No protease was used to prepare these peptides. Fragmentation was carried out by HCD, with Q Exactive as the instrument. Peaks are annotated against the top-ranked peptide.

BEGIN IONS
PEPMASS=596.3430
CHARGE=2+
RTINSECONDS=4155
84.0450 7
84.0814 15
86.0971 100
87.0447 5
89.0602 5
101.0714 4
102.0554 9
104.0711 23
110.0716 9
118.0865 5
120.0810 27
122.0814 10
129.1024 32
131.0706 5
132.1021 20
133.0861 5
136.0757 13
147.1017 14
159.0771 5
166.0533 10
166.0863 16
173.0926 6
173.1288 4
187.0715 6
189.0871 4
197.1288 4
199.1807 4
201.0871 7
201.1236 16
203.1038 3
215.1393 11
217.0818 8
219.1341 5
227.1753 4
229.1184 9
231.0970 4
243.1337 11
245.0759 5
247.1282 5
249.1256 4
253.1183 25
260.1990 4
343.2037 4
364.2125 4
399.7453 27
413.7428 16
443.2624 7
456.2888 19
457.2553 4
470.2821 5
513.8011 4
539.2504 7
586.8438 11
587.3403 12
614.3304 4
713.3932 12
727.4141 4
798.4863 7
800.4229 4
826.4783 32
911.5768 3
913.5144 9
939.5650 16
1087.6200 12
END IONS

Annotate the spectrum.
  166.0863 y1 +F
  253.1183 y2 +S
  614.3304 b5
  713.3932 b6 +V
  826.4783 b7 +I
  413.7428 b7(2+)
  939.5650 b8 +L
  470.2821 b8(2+)
  513.8011 b9(2+) +S
  798.4863 a7
  587.3403 precursor-H2O(2+)
  84.0450 imm E-H2O
  84.0814 imm K-NH3
  86.0971 imm L/I
  102.0554 imm E
  120.0810 imm F

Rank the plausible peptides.
REKEAVILSF
Estimated confidence: very high

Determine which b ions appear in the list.
b5, b6, b7, b8 and b9.